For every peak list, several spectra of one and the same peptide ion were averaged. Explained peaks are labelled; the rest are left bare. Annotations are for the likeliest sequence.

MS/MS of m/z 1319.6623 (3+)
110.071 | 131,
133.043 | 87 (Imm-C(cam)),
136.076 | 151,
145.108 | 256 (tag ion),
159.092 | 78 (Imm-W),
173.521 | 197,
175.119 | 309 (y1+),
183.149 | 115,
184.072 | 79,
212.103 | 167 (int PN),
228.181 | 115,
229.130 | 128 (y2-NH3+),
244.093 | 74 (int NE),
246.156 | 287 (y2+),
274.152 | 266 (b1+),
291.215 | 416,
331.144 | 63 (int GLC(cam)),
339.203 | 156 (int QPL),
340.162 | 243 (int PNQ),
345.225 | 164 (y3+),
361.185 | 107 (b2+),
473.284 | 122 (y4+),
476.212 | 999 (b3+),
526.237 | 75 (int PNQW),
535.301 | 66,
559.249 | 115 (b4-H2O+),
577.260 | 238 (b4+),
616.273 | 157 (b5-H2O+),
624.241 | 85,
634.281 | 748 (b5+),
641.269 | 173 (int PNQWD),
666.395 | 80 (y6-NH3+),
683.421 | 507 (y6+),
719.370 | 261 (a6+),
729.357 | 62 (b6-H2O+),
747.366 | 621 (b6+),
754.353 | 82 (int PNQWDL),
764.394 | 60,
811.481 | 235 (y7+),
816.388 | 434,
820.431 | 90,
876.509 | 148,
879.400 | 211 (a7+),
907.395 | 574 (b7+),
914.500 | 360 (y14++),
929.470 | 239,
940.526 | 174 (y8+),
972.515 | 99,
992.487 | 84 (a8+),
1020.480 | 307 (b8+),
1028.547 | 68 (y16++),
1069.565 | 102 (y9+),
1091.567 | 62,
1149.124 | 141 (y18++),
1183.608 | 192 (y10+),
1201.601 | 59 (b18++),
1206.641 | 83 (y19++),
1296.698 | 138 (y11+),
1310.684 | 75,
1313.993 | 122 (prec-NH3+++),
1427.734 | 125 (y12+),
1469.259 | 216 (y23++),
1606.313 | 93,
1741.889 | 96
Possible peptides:
1) (itraq4)-ESDTGLC(cam)LPNQWDLQLDK(itraq4)QMLNEEQPLQVAR, 98%
Modifications: an iTRAQ 4-plex tag on the N-terminus, carbamidomethylation on C7 and an iTRAQ 4-plex tag on K18 | Molecular formula: C164[13C]6H274N46[15N]2O56S2

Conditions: The sample was prepared from Plasmodium falciparum. For these spectra the fragmentation method was HCD.